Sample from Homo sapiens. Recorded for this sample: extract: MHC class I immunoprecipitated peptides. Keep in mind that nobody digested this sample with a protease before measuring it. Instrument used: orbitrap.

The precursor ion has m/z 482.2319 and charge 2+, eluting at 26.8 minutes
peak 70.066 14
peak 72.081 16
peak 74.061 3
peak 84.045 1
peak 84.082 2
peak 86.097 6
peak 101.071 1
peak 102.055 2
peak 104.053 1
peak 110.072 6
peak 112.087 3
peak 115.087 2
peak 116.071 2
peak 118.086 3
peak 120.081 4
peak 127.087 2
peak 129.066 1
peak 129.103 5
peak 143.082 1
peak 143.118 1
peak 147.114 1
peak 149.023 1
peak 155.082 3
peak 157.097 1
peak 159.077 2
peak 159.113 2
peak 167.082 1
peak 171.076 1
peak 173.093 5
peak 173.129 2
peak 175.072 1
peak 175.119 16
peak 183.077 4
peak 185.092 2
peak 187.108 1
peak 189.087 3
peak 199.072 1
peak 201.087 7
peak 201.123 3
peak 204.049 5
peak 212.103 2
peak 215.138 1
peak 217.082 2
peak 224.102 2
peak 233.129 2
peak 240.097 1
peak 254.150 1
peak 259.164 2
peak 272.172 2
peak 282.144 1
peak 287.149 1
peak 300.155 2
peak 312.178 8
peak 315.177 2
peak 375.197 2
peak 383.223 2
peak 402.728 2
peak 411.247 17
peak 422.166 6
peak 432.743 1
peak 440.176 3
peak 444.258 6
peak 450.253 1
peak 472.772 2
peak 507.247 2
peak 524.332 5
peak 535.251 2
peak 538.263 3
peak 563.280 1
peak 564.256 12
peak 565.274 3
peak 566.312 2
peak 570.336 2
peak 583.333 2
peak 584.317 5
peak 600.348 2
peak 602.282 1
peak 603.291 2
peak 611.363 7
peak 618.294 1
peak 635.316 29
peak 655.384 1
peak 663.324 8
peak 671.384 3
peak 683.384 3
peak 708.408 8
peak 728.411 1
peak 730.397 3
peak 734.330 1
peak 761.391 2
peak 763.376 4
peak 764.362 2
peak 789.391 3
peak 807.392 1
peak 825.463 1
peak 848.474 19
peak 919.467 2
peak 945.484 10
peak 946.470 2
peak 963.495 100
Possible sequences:
#1 EAGAPYAER 0.98
Explained intensity: 20%
Backbone bonds with an ion: 5 of 8
Species: Homo sapiens
Fragment annotation: Imm-P (70.07), Imm-E-H2O (84.05), a1 (102.06), Imm-R-NH3 (112.09), a2 (173.09), y1 (175.12), b2-H2O (183.08), b2 (201.09), b3-H2O (240.10), y3 (375.20), y4 (538.26), y5-NH3 (618.29), y5 (635.32), y7 (763.38)